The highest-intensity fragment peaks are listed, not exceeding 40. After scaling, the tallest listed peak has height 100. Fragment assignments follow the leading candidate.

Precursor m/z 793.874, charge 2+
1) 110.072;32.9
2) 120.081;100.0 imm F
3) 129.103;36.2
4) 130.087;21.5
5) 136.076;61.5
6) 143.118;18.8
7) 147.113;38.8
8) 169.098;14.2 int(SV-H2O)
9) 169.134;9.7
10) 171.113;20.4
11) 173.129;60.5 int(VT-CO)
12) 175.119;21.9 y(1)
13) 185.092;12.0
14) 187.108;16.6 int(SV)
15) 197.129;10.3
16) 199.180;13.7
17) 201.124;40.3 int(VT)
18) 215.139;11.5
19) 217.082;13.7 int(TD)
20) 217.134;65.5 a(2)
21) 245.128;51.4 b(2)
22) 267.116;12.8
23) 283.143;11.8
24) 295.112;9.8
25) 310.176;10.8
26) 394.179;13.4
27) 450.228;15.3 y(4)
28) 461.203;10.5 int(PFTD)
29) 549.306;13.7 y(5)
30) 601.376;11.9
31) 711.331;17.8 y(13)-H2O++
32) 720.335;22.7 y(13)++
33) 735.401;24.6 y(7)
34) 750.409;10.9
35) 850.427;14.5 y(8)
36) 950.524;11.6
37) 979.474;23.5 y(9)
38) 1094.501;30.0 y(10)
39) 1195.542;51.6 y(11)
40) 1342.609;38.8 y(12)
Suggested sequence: FPFTDEDSVVTSSR
Estimated probability: 0.99
PTMs: none | Elemental formula: C69H103N17O26 | Monoisotopic mass: 1585.7260 Da | Share of listed intensity explained: 63% | Protein: Bifunctional lysine-specific demethylase and histidyl-hydroxylase NO66 (jmjc-1, O01658) | Precursor neutral mass: 1585.733 Da | Stretches of unproven order: S8-V9, T11-S13

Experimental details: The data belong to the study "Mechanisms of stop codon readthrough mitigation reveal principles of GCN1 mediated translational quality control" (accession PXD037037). The study's record names Caenorhabditis elegans and Homo sapiens. The proteins underwent trypsin digestion. The instrument was Q Exactive HF, and the fragmentation method was HCD.